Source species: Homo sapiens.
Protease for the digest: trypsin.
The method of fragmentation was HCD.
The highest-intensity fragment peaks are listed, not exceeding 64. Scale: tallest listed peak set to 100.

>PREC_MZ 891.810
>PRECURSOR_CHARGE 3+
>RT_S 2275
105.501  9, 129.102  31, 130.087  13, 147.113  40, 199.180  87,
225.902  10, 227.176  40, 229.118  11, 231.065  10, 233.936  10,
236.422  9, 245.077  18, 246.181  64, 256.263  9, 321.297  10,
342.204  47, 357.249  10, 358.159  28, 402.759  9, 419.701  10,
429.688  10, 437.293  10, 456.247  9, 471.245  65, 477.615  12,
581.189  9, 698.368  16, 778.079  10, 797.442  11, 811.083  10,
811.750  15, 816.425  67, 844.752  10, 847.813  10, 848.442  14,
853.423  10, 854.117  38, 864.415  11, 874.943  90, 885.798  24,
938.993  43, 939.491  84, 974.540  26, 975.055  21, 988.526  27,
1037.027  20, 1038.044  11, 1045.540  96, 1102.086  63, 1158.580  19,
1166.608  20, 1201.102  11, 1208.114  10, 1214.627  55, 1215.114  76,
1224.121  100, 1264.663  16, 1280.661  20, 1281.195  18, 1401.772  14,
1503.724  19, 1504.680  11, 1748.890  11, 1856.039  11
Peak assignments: y(1)-H2O 129.102; y(1)-NH3 130.087; y(1) 147.113; a(2) 199.180; b(2) 227.176; int(ID) 229.118; int(DE) 245.077; y(2) 246.181; b(3) 342.204; int(IDE) 358.159; int(ELNV) 456.247; b(4) 471.245; b(6) 698.368; y(21)+++ 778.079; b(7) 797.442; y(23)+++ 854.117; y(16)++ 874.943; precursor-H2O+++ 885.798; y(17)++ 938.993; y(17)++ iso1 939.491; b(18)++ 974.540; y(18)++ 988.526; y(19)-NH3++ 1037.027; y(19)++ 1045.540; y(20)++ 1102.086; y(21)++ 1166.608; b(22)++ 1214.627; y(22)-H2O++ 1215.114; y(22)++ 1224.121; y(23)++ 1280.661; y(16) 1748.890
Putative IDs:
1) IIDELNVKPEGTRIAVAQYSDDVK | 0.90
Modified residues: none; Formula: C117H193N31O40; Theoretical neutral mass: 2672.4021 Da; Explained intensity: 74%; Cleavages seen: 11 of 23; Source protein: Collagen alpha-3(VI) chain (COL6A3, P12111); Taxon: Homo sapiens; Observed mass: 2672.408 Da; Order not shown by the fragments: P9-Q18, Y19-D22